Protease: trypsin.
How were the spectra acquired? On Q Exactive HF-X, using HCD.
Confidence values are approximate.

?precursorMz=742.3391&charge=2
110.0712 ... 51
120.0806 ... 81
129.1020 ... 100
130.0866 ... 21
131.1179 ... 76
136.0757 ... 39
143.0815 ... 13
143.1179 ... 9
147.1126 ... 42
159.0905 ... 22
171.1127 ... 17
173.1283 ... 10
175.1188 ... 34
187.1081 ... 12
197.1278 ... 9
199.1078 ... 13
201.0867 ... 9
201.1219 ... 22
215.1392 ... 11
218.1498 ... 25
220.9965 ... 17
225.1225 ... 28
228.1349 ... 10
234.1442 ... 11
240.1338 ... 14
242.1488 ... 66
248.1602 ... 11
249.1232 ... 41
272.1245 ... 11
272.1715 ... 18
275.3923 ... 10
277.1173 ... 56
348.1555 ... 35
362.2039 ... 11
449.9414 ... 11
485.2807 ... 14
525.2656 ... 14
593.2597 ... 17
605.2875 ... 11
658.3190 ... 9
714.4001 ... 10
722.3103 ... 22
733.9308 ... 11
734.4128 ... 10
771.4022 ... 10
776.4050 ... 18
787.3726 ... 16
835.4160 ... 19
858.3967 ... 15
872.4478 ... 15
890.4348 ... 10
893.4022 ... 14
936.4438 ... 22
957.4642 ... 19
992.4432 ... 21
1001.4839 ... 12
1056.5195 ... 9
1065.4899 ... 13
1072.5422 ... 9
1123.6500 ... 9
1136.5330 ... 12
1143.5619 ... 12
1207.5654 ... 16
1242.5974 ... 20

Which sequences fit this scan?
FEAAETLEEAAM[Oxidation]R
Confidence in the match: 99%

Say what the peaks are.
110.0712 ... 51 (?)
120.0806 ... 81 (immonium F)
129.1020 ... 100 (?)
130.0866 ... 21 (?)
131.1179 ... 76 (?)
136.0757 ... 39 (?)
143.0815 ... 13 (?)
143.1179 ... 9 (?)
147.1126 ... 42 (?)
159.0905 ... 22 (?)
171.1127 ... 17 (?)
173.1283 ... 10 (?)
175.1188 ... 34 (y1)
187.1081 ... 12 (?)
197.1278 ... 9 (?)
199.1078 ... 13 (?)
201.0867 ... 9 (?)
201.1219 ... 22 (?)
215.1392 ... 11 (?)
218.1498 ... 25 (?)
220.9965 ... 17 (?)
225.1225 ... 28 (?)
228.1349 ... 10 (?)
234.1442 ... 11 (?)
240.1338 ... 14 (?)
242.1488 ... 66 (?)
248.1602 ... 11 (?)
249.1232 ... 41 (a2)
272.1245 ... 11 (internal EAA)
272.1715 ... 18 (?)
275.3923 ... 10 (?)
277.1173 ... 56 (b2)
348.1555 ... 35 (b3)
362.2039 ... 11 (?)
449.9414 ... 11 (?)
485.2807 ... 14 (?)
525.2656 ... 14 (?)
593.2597 ... 17 (y5)
605.2875 ... 11 (?)
658.3190 ... 9 (y6-CH4SO)
714.4001 ... 10 (?)
722.3103 ... 22 (y6)
733.9308 ... 11 (?)
734.4128 ... 10 (?)
771.4022 ... 10 (y7-CH4SO)
776.4050 ... 18 (?)
787.3726 ... 16 (?)
835.4160 ... 19 (?)
858.3967 ... 15 (?)
872.4478 ... 15 (y8-CH4SO)
890.4348 ... 10 (?)
893.4022 ... 14 (?)
936.4438 ... 22 (y8)
957.4642 ... 19 (?)
992.4432 ... 21 (?)
1001.4839 ... 12 (y9-CH4SO)
1056.5195 ... 9 (?)
1065.4899 ... 13 (y9)
1072.5422 ... 9 (?)
1123.6500 ... 9 (?)
1136.5330 ... 12 (y10)
1143.5619 ... 12 (y11-CH4SO)
1207.5654 ... 16 (y11)
1242.5974 ... 20 (?)

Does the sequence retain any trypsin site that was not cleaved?
Count: 0.

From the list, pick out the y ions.
y1, y5, y6, y8, y9, y10 and y11.

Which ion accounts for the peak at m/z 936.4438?
mz=936.4438; ion=y8; description=the last 8 residues (TLEEAAMR), charge 1+